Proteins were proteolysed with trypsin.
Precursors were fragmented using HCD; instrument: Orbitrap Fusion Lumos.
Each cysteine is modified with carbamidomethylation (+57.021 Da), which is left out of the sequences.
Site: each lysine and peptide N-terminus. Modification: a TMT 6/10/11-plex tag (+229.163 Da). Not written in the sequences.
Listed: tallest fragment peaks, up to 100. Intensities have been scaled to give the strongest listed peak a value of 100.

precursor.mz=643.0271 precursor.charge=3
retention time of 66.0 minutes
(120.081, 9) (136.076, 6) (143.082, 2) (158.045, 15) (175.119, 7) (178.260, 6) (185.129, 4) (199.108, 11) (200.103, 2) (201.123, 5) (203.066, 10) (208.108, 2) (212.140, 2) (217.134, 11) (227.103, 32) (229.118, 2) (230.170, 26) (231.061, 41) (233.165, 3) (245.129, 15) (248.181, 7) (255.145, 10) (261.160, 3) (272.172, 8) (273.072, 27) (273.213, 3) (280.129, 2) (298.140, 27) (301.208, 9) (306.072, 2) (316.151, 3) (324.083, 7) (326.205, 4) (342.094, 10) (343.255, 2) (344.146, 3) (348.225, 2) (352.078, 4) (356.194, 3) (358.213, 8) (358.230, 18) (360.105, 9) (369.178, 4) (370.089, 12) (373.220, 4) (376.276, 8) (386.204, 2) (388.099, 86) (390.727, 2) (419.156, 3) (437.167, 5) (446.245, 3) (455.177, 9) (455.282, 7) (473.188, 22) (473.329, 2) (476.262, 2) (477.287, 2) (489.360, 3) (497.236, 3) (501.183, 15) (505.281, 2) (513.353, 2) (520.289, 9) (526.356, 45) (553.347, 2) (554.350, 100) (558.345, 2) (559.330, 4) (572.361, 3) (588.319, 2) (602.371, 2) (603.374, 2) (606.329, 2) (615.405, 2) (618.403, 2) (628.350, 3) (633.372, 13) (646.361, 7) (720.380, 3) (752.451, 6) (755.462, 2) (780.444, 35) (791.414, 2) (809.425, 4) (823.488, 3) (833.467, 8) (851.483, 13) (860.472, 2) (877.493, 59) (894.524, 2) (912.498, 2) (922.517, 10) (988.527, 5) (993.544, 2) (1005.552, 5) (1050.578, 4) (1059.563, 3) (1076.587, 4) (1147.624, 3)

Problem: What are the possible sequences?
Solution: AGPVPEAAQPFLFTPR (0.99)

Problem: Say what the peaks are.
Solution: 120.081 = immonium F, 175.119 = y1+, 230.170 = intact tag, 255.145 = y2-NH3+, 272.172 = y2+, 273.213 = a1+, 280.129 = internal-PEA-H2O, 298.140 = internal-PEA, 301.208 = b1+, 356.194 = y3-NH3+, 358.213 = internal-PFL, 358.230 = b2+, 369.178 = internal-PEAA, 373.220 = y3+, 390.727 = y6++, 455.282 = b3+, 497.236 = internal-PEAAQ, 505.281 = internal-PFLF, 520.289 = y4+, 526.356 = a4+, 554.350 = b4+, 606.329 = internal-PFLFT, 633.372 = y5+, 752.451 = a6+, 780.444 = b6+, 823.488 = a7+, 833.467 = b7-H2O+, 851.483 = b7+, 860.472 = y7-NH3+, 877.493 = y7+, 894.524 = a8+, 922.517 = b8+, 988.527 = y8-NH3+, 1005.552 = y8+, 1050.578 = b9+, 1059.563 = y9-NH3+, 1076.587 = y9+, 1147.624 = b10+

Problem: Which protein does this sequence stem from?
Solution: Myosin, heavy polypeptide 14 (A0A8C2LEB2), residues 17 to 32; number of other genes with the same peptide: 4.

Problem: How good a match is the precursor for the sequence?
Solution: m/z calculated: 643.0262. Resulting error: +1.5 ppm.